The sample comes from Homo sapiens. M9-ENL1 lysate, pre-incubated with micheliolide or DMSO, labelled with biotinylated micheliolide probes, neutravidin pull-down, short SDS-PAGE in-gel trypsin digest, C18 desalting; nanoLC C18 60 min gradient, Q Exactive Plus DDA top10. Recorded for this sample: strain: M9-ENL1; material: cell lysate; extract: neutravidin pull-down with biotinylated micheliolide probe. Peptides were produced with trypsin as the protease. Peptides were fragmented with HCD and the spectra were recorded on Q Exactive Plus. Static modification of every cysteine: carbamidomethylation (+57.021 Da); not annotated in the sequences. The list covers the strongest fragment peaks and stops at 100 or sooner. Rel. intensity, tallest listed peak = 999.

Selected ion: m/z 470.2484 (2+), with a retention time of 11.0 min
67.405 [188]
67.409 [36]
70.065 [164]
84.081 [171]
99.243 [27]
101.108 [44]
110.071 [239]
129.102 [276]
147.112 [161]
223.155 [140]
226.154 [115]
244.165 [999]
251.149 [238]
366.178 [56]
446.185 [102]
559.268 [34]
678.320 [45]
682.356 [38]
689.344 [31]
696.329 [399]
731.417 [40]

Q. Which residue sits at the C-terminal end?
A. Lysine, K.

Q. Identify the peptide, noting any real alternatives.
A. HLDKSDPK
Chance of being right: 0.99
Alternative assignments: nothing close

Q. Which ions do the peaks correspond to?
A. {"244.165": "y2", "696.329": "b6", "129.102": "y1-18", "110.071": "H immonium", "251.149": "b2", "84.081": "K-17 immonium", "70.065": "P immonium", "147.112": "y1", "223.155": "a2", "226.154": "y2-18", "446.185": "internal DKSD", "366.178": "b3", "678.320": "b6-18", "101.108": "K immonium", "689.344": "y6"}

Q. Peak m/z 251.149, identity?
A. The peak at m/z 251.149 is assigned to b2, which represents the first 2 residues (HL), charge 1+.

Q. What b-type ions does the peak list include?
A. b2, b3 and b6.